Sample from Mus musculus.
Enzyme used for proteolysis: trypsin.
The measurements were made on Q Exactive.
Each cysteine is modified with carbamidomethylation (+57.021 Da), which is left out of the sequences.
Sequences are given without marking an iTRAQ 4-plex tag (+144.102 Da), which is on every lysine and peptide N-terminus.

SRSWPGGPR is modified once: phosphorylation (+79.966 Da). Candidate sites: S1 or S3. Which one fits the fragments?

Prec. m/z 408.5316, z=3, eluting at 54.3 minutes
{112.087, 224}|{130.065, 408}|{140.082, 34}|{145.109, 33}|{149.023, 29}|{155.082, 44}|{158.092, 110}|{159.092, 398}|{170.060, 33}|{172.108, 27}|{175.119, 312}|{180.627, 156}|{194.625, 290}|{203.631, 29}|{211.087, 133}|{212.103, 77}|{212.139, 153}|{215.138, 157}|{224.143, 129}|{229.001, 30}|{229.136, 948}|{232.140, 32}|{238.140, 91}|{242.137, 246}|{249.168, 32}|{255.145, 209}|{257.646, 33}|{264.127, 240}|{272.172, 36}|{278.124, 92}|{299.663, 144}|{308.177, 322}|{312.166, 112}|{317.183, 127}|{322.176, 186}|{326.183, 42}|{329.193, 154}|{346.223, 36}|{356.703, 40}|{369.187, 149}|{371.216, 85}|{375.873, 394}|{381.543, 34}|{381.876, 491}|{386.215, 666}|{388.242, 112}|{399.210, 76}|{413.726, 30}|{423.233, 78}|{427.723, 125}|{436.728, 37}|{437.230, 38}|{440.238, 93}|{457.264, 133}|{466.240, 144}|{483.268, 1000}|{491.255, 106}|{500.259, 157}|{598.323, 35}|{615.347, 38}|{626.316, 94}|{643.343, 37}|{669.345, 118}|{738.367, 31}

Site: S3. Peptide: SRS(+79.97)WPGGPR. Ion(s) b2++ at 194.625, b1 at 232.140 and b2 at 388.242: match for S3, no match for S1.

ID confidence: confident, 99%
Annotated peaks: 112.09 = imm. R-NH3 | 145.11 = whole tag | 155.08 = int. PG | 158.09 = y1-NH3 | 159.09 = imm. W | 175.12 = y1 | 194.63 = b2++ | 212.10 = int. PGG | 229.14 = b3-H3PO4++ | 232.14 = b1 | 242.14 = y5++ | 255.15 = y2-NH3 | 272.17 = y2 | 278.12 = b3++ | 312.17 = y3-NH3 | 322.18 = b4-H3PO4++ | 329.19 = y3 | 369.19 = y4-NH3 | 371.22 = b2-NH3 | 375.87 = precursor-H3PO4+++ | 386.22 = y4 | 388.24 = b2 | 399.21 = b6-H3PO4++ | 427.72 = b7-H3PO4++ | 457.26 = b3-H3PO4 | 466.24 = y5-NH3 | 483.27 = y5 | 643.34 = b4-H3PO4 | 669.35 = y6 | 738.37 = y7-H3PO4